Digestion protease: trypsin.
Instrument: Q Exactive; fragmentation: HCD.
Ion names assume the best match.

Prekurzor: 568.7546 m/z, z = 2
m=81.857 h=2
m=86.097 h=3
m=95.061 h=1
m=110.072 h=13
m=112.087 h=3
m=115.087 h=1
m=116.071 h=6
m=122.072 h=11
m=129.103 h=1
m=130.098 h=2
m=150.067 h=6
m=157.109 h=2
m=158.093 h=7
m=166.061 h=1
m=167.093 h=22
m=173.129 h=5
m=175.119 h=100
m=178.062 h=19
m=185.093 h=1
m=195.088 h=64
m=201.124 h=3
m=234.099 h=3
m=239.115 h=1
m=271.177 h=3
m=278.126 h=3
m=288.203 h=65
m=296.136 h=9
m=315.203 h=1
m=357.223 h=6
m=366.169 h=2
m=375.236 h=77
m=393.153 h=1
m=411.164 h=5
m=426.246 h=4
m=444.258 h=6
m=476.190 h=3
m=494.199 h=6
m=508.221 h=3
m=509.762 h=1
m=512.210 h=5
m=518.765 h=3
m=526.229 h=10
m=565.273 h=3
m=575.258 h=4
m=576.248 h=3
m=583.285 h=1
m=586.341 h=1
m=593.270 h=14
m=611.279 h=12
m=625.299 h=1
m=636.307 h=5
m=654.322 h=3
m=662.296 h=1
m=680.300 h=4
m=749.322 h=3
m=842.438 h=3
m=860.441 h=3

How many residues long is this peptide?
10 residues.

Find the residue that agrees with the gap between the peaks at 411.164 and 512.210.
Subtraction gives 101.046, which matches the residue mass of threonine (T) (101.048).

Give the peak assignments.
175.12	y1
288.20	y2
375.24	y3
526.23	y4
625.30	y5
195.09	b2
296.14	b3
411.16	b4
512.21	b5
611.28	b6
157.11	y1-H2O
158.09	y1-NH3
271.18	y2-NH3
357.22	y3-H2O
508.22	y4-H2O
278.13	b3-H2O
393.15	b4-H2O
494.20	b5-H2O
593.27	b6-H2O
167.09	a2
583.29	a6
173.13	internal-TV-CO
201.12	internal-TV
239.12	internal-HT
86.10	immonium L/I
110.07	immonium H
112.09	immonium R-NH3

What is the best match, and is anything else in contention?
GHTDTVC(triox)SLR
Estimated probability: 0.90

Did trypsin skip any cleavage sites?
Zero missed sites.

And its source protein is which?
Transcription initiation factor TFIID subunit 5 (TAF5, Q15542), residues 709 to 718.